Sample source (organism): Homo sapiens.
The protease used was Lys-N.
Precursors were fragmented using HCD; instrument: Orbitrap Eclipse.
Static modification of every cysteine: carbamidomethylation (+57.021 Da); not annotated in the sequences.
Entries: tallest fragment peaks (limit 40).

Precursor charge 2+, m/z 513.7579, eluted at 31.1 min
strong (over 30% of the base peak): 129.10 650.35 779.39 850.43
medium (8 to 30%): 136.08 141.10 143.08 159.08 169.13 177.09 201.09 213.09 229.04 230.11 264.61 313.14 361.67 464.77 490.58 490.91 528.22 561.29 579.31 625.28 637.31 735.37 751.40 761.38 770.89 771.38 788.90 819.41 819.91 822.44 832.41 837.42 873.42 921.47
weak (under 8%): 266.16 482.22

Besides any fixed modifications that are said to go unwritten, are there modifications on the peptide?
No, none.

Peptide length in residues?
10 residues.

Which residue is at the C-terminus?
Serine (S)

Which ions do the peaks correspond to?
136.08 (immonium Y), 143.08 (int. AA), 159.08 (y2-H2O), 177.09 (y2), 201.09 (int. AE), 230.11 (y3-H2O), 561.29 (y6), 579.31 (b5), 650.35 (b6), 735.37 (y8), 751.40 (a7), 761.38 (b7-H2O), 779.39 (b7), 822.44 (a8), 832.41 (b8-H2O), 850.43 (b8), 921.47 (b9)

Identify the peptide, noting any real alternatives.
KYSSLAEAAS (confidence 99%)

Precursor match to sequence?
By calculation the m/z is 513.7587, which means an error of -1.6 ppm.

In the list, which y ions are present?
y2, y6 and y8.

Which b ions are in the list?
b5, b6, b7, b8 and b9.

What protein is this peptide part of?
Carbonic anhydrase 1 (CA1, P00915), residues 128 to 137.